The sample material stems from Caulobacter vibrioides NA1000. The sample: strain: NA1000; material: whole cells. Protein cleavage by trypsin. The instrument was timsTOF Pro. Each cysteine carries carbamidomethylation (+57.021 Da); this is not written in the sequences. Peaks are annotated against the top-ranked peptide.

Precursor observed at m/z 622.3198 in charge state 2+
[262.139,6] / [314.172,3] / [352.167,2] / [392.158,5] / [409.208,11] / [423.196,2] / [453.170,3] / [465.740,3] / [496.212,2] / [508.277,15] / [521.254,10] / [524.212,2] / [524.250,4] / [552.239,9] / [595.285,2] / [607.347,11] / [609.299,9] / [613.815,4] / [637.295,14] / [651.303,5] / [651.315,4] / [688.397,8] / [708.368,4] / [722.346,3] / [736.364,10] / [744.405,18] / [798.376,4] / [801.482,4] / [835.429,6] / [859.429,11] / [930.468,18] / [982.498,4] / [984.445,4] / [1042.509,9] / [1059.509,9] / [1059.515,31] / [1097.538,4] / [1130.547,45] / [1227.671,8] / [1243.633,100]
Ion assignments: 262.139 (y2 +DK); 409.208 (y3 +F); 508.277 (y4 +V); 607.347 (y5 +V); 744.405 (y6 +H); 859.429 (y7 +D); 930.468 (y8 +A); 465.740 (y8^2); 1059.509 (y9 +E); 1130.547 (y10 +A); 314.172 (b3 +LAE); 637.295 (b6 +ADH); 736.364 (b7 +V); 835.429 (b8 +V); 982.498 (b9 +F); 1097.538 (b10 +D); 521.254 (y9-18^2); 609.299 (a6); 708.368 (a7); 1243.633 (p); 423.196 (internal-ADHV); 453.170 (internal-EADH)
Peptide: LAEADHVVFDK
Estimated confidence: 99%
Lower-ranked matches: n/a
Mods: none
Calculated mass: 1242.6245 Da
Error: +0.5 ppm
Share of listed intensity explained: 74%
Protein: E1-E2 cation pump ATPase fixI (fixI, A0A0H3C6P0)
Location: 433-443
Protein's organism: Caulobacter vibrioides
Residues the ladder does not order: none